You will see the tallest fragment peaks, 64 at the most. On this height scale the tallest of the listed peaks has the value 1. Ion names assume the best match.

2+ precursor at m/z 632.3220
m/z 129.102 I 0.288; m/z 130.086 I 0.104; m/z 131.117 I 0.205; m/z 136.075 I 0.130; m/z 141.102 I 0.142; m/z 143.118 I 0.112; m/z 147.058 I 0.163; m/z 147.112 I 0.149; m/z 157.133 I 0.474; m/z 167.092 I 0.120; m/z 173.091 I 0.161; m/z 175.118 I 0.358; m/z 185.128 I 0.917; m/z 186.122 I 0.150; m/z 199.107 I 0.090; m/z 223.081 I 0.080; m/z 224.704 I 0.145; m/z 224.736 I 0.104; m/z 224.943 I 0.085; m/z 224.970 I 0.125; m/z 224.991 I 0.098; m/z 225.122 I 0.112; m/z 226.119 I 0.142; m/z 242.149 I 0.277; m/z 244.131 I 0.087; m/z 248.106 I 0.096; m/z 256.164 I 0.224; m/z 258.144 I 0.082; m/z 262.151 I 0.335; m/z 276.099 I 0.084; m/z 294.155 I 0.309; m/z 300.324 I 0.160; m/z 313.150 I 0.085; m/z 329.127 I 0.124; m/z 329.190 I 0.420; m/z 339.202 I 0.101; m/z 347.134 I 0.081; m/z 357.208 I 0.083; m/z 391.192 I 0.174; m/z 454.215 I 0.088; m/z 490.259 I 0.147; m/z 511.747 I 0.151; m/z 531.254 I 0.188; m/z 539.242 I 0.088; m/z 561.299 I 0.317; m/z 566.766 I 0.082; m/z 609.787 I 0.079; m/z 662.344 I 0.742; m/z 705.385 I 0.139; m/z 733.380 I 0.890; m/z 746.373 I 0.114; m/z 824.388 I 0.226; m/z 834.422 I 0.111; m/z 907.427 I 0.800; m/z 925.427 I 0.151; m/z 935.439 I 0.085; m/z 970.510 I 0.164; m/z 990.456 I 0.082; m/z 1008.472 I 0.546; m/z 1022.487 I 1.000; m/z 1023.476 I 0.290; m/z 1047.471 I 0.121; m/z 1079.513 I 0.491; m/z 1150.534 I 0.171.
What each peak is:
175.118: y1
262.151: y2
391.192: y3
490.259: y4
561.299: y5
662.344: y6
733.380: y7
907.427: y8
454.215: y8^2
1008.472: y9
1079.513: y10
1150.534: y11
185.128: b2
256.164: b3
357.208: b4
531.254: b5
990.456: y9-H2O
566.766: y11-H2O^2
339.202: b4-H2O
157.133: a2
173.091: int AT
248.106: int TC(+71.04)-CO
276.099: int TC(+71.04)
329.127: int ATC(+71.04)-H2O
347.134: int ATC(+71.04)
Putative peptide: LAATC(+71.04)ATAVESR - 90%
Mods: propionamide on C5; Molecular formula: C51H90N16O19S; Precursor error: +0.4 ppm; Explained intensity: 54%; Protein: Protein DJ-1 homolog A (DJ1A, Q9FPF0)

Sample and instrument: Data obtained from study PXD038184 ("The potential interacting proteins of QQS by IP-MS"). Sample organism: Arabidopsis thaliana. Experimental condition: material: anthers; time: flower stage 12-15; extract: immunoprecipitate. The peptides come from proteins digested with trypsin. Precursors were fragmented using HCD; instrument: LTQ.